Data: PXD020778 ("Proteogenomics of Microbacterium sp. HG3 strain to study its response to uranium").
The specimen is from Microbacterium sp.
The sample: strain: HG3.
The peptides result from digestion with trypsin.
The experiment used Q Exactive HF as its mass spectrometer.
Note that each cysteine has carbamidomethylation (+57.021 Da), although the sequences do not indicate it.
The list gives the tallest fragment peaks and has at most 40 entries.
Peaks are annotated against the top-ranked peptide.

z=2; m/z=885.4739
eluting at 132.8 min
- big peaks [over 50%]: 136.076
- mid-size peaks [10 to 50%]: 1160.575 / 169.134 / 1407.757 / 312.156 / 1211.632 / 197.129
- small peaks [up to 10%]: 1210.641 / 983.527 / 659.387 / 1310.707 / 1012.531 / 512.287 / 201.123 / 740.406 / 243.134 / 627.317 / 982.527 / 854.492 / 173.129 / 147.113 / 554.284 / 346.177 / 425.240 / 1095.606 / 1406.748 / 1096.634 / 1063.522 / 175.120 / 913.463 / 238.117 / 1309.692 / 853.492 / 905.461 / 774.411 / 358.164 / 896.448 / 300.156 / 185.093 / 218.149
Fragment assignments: 147.113 (y1+ +K) | 218.149 (y2+ +A) | 512.287 (y4+ +FF) | 627.317 (y5+ +D) | 740.406 (y6+ +L) | 853.492 (y7+ +I) | 982.527 (y8+ +E) | 1095.606 (y9+ +L) | 1210.641 (y10+ +D) | 1309.692 (y11+ +V) | 1406.748 (y12+ +P) | 201.123 (b2+ +LS) | 346.177 (b3-H2O+) | 1012.531 (b9-H2O+) | 173.129 (a2+) | 169.134 (internal PV-CO) | 197.129 (internal PV) | 312.156 (internal PVD) | 425.240 (internal PVDL) | 554.284 (internal PVDLE) | 136.076 (Y immonium)
Match: LSYPVDLEILDFFAK
P(correct): 99%
Modifications: none; Calculated mass: 1768.9287 Da; Precursor error: +2.5 ppm; Bonds covered: 12 of 14; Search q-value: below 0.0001; Measured neutral mass: 1768.933 Da
Further peaks fit a co-eluting peptide: IEVNTELNVLADAIPSAMDALSVGGR [z=3] - 175.120 (y1+) | 243.134 (b2+) | 659.387 (y7+) | 774.411 (y8+) | 913.463 (b8+) | 1063.522 (y11+) | 1160.575 (y12+)